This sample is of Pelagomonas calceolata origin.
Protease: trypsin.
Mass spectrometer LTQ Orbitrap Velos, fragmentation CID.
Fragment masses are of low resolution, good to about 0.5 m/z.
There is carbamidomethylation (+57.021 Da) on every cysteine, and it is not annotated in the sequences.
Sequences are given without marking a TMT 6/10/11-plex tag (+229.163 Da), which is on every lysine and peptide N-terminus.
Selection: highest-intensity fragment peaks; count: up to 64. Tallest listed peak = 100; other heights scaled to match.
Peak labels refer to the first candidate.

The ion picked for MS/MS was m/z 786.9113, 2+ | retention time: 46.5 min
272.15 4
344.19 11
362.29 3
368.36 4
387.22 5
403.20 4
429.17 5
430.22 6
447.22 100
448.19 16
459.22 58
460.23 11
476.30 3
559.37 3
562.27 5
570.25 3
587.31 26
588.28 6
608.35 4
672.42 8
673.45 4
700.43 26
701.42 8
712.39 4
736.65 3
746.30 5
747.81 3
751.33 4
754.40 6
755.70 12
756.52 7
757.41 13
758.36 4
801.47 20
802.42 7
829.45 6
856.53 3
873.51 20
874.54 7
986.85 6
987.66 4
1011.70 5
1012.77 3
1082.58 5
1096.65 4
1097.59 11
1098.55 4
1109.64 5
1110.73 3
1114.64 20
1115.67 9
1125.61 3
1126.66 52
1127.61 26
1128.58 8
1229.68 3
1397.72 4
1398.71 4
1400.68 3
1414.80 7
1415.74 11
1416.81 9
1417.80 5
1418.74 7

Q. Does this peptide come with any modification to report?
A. Negative.

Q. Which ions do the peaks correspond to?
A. {"y5": 447.22, "y6": 562.27, "y9": 873.51, "y11": 1114.64, "y12": 1229.68, "b1": 344.19, "b2": 459.22, "b3": 587.31, "b4": 700.43, "b5": 801.47, "b7": 1011.70, "b8": 1126.66, "b12": 1398.71, "y3-NH3": 272.15, "y5-H2O": 429.17, "y5-NH3": 430.22, "y8-H2O": 754.40, "y9-NH3": 856.53, "y11-H2O": 1096.65, "y11-NH3": 1097.59, "b3-NH3": 570.25, "b8-NH3": 1109.64, "a3": 559.37, "a4": 672.42, "y5 isotope": 448.19, "b2 isotope": 460.23, "b3 isotope": 588.28, "b4 isotope": 701.42, "b5 isotope": 802.42, "y9 isotope": 874.54, "b7 isotope": 1012.77, "y11-NH3 isotope": 1098.55, "b8-NH3 isotope": 1110.73, "y11 isotope": 1115.67, "b8 isotope": 1127.61}

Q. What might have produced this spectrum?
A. NDQITPLDGTGGR [0.99]

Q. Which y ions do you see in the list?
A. y5, y6, y9, y11 and y12.